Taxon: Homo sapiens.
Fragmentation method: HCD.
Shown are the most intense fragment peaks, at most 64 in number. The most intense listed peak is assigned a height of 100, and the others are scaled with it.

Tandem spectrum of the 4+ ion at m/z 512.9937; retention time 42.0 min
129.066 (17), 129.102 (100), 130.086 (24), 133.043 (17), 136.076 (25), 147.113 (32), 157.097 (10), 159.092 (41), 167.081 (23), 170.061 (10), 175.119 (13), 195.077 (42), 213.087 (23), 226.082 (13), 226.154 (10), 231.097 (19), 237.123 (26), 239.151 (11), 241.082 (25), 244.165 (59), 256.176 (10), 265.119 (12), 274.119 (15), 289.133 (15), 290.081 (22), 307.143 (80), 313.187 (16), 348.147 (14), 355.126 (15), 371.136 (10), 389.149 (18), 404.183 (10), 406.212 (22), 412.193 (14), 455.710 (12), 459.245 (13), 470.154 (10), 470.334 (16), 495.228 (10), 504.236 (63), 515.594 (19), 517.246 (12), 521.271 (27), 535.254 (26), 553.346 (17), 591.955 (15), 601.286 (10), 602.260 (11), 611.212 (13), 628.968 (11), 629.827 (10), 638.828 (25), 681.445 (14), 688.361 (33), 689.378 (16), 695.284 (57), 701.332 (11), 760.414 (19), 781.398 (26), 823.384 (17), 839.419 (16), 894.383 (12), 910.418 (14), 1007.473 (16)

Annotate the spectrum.
147.11 is y1 +K, 307.14 is y2 +C[+57.0215], 406.21 is y3 +V, 535.25 is y4 +E, 695.28 is y5 +C[+57.0215], 348.15 is y5(2+), 823.38 is y6 +K, 412.19 is y6(2+), 910.42 is y7 +S, 455.71 is y7(2+), 1007.47 is y8 +P, 504.24 is y8(2+), 638.83 is y10(2+) +RL, 688.36 is y11(2+) +V, 459.25 is y11(3+), 781.40 is y12(2+) +W, 521.27 is y12(3+), 129.10 is y1-18, 130.09 is y1-17, 289.13 is y2-18, 517.25 is y4-18, 495.23 is y8-18(2+), 629.83 is y10-18(2+), 241.08 is b2-18, 355.13 is b3-18, 470.15 is b4-18, 231.10 is a2, 256.18 is int(VR), 290.08 is int(C[+57.0215]E), 313.19 is int(PSK), 371.14 is int(C[+57.0215]EV-18), 389.15 is int(C[+57.0215]EV), 602.26 is int(PSKC[+57.0215]E), 701.33 is int(PSKC[+57.0215]EV), 133.04 is immonium C(cam), 159.09 is immonium W

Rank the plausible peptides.
EENDWVRLPSKC[+57.0215]EVC[+57.0215]K
ID confidence: confident

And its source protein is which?
Protein canopy homolog 3 (CNPY3, Q9BT09), residues 38 to 53.